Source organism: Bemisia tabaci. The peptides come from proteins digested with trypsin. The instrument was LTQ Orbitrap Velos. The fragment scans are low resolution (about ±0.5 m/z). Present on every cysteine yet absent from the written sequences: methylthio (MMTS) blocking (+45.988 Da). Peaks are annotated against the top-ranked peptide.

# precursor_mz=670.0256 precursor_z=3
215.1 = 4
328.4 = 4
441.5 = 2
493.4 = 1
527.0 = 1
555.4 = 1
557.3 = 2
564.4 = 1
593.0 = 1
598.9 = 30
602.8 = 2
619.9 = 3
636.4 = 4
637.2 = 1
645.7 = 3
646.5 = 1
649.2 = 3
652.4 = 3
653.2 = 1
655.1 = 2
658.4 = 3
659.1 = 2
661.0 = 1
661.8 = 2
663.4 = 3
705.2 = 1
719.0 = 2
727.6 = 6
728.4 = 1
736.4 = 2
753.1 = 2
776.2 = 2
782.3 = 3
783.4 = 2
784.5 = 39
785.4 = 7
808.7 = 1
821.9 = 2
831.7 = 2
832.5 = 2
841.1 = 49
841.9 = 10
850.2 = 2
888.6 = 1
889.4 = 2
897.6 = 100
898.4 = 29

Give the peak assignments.
619.9,y11 2+
663.4,y12 2+
727.6,y13 2+
784.5,y14 2+
841.1,y15 2+
897.6,y16 2+
598.9,y16 3+
636.4,y17 3+
215.1,b2
328.4,b3
652.4,b12 2+

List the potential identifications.
TLLLNQSGEEFASTELKK 99%

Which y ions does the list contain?
y11, y12, y13, y14, y15, y16 and y17.

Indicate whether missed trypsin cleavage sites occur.
It contains 1, located after K17.